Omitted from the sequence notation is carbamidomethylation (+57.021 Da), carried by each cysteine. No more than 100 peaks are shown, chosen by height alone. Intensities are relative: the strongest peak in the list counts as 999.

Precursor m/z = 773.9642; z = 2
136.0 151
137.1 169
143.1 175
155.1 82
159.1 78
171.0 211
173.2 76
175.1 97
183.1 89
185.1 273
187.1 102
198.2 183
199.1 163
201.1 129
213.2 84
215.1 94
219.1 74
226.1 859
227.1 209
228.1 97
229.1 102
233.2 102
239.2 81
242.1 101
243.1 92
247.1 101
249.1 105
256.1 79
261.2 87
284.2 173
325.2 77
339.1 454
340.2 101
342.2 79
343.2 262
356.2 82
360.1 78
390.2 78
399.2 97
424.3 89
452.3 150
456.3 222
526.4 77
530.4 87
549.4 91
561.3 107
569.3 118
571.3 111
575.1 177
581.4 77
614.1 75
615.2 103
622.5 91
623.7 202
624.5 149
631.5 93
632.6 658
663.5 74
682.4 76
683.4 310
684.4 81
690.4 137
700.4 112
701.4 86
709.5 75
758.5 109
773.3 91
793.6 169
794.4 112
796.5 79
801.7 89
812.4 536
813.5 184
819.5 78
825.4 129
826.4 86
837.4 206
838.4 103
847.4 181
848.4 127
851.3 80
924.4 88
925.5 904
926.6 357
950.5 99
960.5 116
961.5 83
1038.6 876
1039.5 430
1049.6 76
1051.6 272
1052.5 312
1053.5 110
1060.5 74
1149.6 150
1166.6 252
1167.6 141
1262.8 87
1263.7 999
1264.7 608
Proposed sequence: GLLPQILENLLSAR[+10.0083]
Probability correct: 0.99
Mods: a heavy SILAC label on R14
Elemental formula: C63[13C]6H121N15[15N]4O20
Monoisotopic mass: 1545.9118 Da
Protein: DNA polymerase delta catalytic subunit (POLD1, P28340)
Residues: 654-667
Protein's organism: Homo sapiens
Measured neutral mass: 1545.914 Da
Marked peaks:
143.1 a2
171.0 b2
185.1 y1
256.1 y2
284.2 b3
325.2 y3-H2O
343.2 y3
456.3 y4
569.3 y5
622.5 b6
632.6 y11^2+
683.4 y6
684.4 y6 iso1
812.4 y7
813.5 y7 iso1
847.4 b8-NH3
848.4 b8-NH3 iso1
925.5 y8
926.6 y8 iso1
960.5 b9-H2O
1038.6 y9
1039.5 y9 iso1
1149.6 y10-NH3
1166.6 y10
1167.6 y10 iso1
1263.7 y11
1264.7 y11 iso1

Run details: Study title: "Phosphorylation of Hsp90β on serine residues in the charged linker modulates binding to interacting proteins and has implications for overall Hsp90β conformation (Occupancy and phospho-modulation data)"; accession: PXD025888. In terms of species, the sample is from Homo sapiens. Instrument used: Orbitrap Fusion. MS2 resolution: low (0.5 m/z tolerance).